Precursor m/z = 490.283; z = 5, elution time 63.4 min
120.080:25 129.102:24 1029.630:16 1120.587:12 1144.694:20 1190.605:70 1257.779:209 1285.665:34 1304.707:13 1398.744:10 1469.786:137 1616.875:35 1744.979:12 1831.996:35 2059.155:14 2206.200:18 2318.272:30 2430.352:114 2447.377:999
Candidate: KLFNLSKEDDVRQYVVRKPL [strong, 90%]
Modified residues: none
Chemical formula: C111H183N31O31
Backbone bonds with an ion: 5 of 19
Protein: Small ribosomal subunit protein eS6 (RPS6, P62753)
Organism: Homo sapiens
Measured neutral mass: 2446.379 Da
Annotated peaks: 1257.779 y10 | 1616.875 y13 | 1744.979 y14 | 1831.996 y15 | 2206.200 y18 | 1190.605 b10 | 2447.377 p | 120.080 F immonium

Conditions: Sample source (organism): Homo sapiens. Sample conditions: run type: fraction series; strain: SK-N-MC expressing HLA-A*02:01; material: cells; health: Ewing sarcoma; treatment: untreated; extract: HLA class I peptides (bb7.2 immunoprecipitation); fraction: 5. Undigested sample; no protease applied. The spectra were recorded on Orbitrap Fusion.